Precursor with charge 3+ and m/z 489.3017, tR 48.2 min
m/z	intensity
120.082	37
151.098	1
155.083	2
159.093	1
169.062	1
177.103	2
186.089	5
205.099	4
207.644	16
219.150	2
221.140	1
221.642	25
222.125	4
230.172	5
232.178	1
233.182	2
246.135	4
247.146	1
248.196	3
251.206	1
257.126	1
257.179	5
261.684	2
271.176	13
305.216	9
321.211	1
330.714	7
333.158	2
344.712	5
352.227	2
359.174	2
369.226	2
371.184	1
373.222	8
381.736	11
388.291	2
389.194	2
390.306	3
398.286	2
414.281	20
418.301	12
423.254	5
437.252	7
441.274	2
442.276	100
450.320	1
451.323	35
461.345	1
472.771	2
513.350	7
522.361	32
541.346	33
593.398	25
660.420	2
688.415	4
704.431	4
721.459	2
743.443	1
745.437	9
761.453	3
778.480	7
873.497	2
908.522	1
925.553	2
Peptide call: (tmtpro)-HVFGQAAK(tmtpro), probability 99%
Modifications: a TMTpro tag on the N-terminus and a TMTpro tag on K8
Formula: C55[13C]14H110N14[15N]4O16
Monoisotopic mass: 1464.8698 Da
Share of listed intensity explained: 80%
Cleavages seen: 7 of 7
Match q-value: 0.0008
From protein: Coronin-6 (Coro6, Q920M5)
Organism: Mus musculus
Precursor neutral mass: 1464.883 Da
What each peak is: [(120.082, "imm(F)"), (177.103, "internal FG-CO"), (186.089, "internal GQ"), (205.099, "internal FG"), (219.150, "internal VF-CO"), (221.642, "b1^2"), (247.146, "internal VF"), (257.126, "internal GQA"), (261.684, "y2^2"), (271.176, "b2^2"), (305.216, "whole tag"), (333.158, "internal FGQ"), (344.712, "b3^2"), (373.222, "b4^2"), (414.281, "a1"), (437.252, "b5^2"), (442.276, "b1"), (451.323, "y1"), (472.771, "b6^2"), (513.350, "a2"), (522.361, "y2"), (541.346, "b2"), (593.398, "y3"), (660.420, "a3"), (688.415, "b3"), (704.431, "y4-NH3"), (721.459, "y4"), (745.437, "b4"), (761.453, "y5-NH3"), (778.480, "y5"), (873.497, "b5"), (908.522, "y6-NH3"), (925.553, "y6")]

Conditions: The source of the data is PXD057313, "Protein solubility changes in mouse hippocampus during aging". Sample: Mus musculus. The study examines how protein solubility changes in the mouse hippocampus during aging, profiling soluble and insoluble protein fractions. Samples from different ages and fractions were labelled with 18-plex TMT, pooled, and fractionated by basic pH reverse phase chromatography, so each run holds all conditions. Protein digestion was performed with trypsin. Note that the data were acquired on Orbitrap Exploris 480 with HCD fragmentation.